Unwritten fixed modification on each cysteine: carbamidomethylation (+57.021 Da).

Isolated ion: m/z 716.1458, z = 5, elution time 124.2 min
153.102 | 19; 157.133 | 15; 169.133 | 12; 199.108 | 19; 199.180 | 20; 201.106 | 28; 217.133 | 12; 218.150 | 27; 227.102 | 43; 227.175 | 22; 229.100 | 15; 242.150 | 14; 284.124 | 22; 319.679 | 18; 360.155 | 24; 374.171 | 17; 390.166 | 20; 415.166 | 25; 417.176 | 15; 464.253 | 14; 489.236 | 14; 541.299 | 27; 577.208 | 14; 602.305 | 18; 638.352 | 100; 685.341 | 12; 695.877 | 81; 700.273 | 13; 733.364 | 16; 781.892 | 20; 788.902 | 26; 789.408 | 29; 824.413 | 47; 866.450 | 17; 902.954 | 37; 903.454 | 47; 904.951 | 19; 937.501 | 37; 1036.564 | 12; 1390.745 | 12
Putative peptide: VPLQEAEGIVCCGPFDPMADPAVNRPDFLYAK, strong
Theoretical neutral mass: 3575.6887 Da | Intensity explained: 64% | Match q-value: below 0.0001 | Measured neutral mass: 3575.693 Da | Order taken from the database: V1-A6, E7-G8, C11-D16, P17-M18, A19-D20, P21-Y30, A31-K32
Annotated peaks:
153.102 | 19 n/a; 157.133 | 15 n/a; 169.133 | 12 a(2); 199.108 | 19 n/a; 199.180 | 20 n/a; 201.106 | 28 internal PM-CO; 217.133 | 12 n/a; 218.150 | 27 y(2); 227.102 | 43 n/a; 227.175 | 22 n/a; 229.100 | 15 internal PM; 242.150 | 14 internal LQ; 284.124 | 22 internal ADP; 319.679 | 18 n/a; 360.155 | 24 internal PFD; 374.171 | 17 n/a; 390.166 | 20 n/a; 415.166 | 25 internal DPMA; 417.176 | 15 internal GPFD; 464.253 | 14 y(12)+++; 489.236 | 14 n/a; 541.299 | 27 n/a; 577.208 | 14 n/a; 602.305 | 18 y(16)+++; 638.352 | 100 b(6); 685.341 | 12 n/a; 695.877 | 81 y(12)++; 700.273 | 13 n/a; 733.364 | 16 n/a; 781.892 | 20 n/a; 788.902 | 26 y(14)++; 789.408 | 29 y(14)++ M+1; 824.413 | 47 b(8); 866.450 | 17 n/a; 902.954 | 37 y(16)++; 903.454 | 47 y(16)++ M+1; 904.951 | 19 n/a; 937.501 | 37 b(9); 1036.564 | 12 b(10); 1390.745 | 12 y(12)

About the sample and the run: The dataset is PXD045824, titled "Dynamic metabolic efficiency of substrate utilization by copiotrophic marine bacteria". Species listed for the study: Alteromonas macleodii and Ruegeria pomeroyi DSS-3. Sample details: strain: DSS-3; material: cells; medium: acetate. Proteolysis was carried out with trypsin. What were the spectra measured on? Orbitrap Fusion.